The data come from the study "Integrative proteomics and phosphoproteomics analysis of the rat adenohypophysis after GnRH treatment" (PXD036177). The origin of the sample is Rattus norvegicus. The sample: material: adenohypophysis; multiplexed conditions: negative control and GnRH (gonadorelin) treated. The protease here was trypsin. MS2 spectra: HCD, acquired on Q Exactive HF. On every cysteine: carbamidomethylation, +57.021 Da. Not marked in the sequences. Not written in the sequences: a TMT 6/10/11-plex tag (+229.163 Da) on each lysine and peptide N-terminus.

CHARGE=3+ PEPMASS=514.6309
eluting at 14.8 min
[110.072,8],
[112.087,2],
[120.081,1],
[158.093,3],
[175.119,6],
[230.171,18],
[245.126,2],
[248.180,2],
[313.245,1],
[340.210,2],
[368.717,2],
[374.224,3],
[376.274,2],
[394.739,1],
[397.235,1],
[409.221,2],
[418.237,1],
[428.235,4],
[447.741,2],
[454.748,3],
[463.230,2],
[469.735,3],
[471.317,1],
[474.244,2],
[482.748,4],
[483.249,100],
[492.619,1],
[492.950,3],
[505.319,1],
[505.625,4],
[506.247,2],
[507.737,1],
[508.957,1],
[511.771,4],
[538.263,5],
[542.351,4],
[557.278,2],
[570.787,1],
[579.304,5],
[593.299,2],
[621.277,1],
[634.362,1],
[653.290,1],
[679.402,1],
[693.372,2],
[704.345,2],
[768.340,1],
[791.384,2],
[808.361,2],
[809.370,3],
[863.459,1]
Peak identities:
376.274  y1+
505.319  y2+
634.362  y3+
863.459  y6+
471.317  b2+
542.351  b3+
679.402  b4+
340.210  b4++
368.717  b5++
508.957  precursor-NH3+++
110.072  imm(H)
230.171  intact tag
Assignment: QLAHGTAEEK
How sure: 0.80
Observed mass: 1540.871 Da